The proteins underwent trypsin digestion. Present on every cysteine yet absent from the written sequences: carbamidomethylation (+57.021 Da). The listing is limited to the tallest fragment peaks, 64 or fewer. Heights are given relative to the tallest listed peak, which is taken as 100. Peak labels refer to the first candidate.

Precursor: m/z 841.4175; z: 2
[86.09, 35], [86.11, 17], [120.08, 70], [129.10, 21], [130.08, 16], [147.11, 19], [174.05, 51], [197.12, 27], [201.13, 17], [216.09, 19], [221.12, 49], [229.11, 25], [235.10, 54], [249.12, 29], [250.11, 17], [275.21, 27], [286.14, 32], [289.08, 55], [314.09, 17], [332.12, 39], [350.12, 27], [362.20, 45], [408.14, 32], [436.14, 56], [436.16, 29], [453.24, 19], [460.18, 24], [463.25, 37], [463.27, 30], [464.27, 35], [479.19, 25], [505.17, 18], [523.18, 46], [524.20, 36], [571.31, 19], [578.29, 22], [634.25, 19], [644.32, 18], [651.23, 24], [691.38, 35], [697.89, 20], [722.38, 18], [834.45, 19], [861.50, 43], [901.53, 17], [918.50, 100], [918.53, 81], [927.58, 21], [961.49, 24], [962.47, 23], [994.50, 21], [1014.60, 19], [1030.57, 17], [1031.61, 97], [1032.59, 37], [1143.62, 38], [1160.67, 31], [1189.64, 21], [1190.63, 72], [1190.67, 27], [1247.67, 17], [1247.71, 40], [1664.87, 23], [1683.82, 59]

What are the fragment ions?
y1 +K 147.11, y2 +K 275.21, y4 +GM 463.27, y5 +D 578.29, y6 +L 691.38, y8 +GL 861.50, y9 +G 918.50, y10 +L 1031.61, b1 +(ac)-M 174.05, b2 +D 289.08, b3 +F 436.16, b4 +S 523.18, b5 +Q 651.23, y1-17 130.08, y10-17 1014.60, y11-18^2+ 571.31, b4-18 505.17, a3 408.14, int LDG 286.14, imm(F) 120.08

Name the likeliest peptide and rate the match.
(ac)-MDFSQLGGLLDGMKK - 99%

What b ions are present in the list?
b1, b2, b3, b4 and b5.

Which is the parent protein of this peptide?
Nucleoid-associated protein HP_0035 (HP_0035, O24876, Helicobacter pylori), residues 1 to 15.

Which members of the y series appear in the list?
y1, y2, y4, y5, y6, y8, y9 and y10.

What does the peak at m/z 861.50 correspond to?
m/z 861.50, ion y8, the last 8 residues (GLLDGMKK), charge 1+.